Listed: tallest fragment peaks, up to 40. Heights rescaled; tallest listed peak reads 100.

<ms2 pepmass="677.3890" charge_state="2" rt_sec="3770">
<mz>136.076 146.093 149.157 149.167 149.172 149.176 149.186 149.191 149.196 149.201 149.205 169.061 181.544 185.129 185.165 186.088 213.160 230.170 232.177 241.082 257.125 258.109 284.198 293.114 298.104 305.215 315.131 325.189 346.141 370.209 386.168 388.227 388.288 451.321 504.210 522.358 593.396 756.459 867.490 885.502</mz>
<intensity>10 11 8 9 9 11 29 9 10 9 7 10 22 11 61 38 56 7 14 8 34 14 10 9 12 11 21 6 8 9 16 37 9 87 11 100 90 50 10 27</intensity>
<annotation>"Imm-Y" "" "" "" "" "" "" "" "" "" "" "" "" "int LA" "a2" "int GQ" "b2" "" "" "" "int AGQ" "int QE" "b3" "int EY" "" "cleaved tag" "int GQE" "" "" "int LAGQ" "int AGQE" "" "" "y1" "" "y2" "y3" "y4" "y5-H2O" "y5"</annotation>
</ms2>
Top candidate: VLAGQEYAAK[TMTpro] (0.99)
Monoisotopic mass: 1352.7625 Da
Intensity explained: 72%
Bond coverage: 7 of 9
Protein: Calcium/calmodulin-dependent protein kinase type II subunit alpha (Camk2a, P11798)
Location: 33-42
Observed mass: 1352.763 Da
Stretches of unproven order: V1-L2, G4-Q5

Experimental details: The sample under study is from Mus musculus. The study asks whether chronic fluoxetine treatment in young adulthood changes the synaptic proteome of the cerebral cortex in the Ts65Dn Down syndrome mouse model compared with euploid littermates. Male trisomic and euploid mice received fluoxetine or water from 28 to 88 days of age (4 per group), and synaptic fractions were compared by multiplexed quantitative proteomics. Sample details: strain: Ts65Dn x B6C3F1 offspring; material: cerebral cortex synaptic fraction; extract: Triton-insoluble synaptic fraction. Digestion enzyme: trypsin. These spectra were measured on Orbitrap Fusion.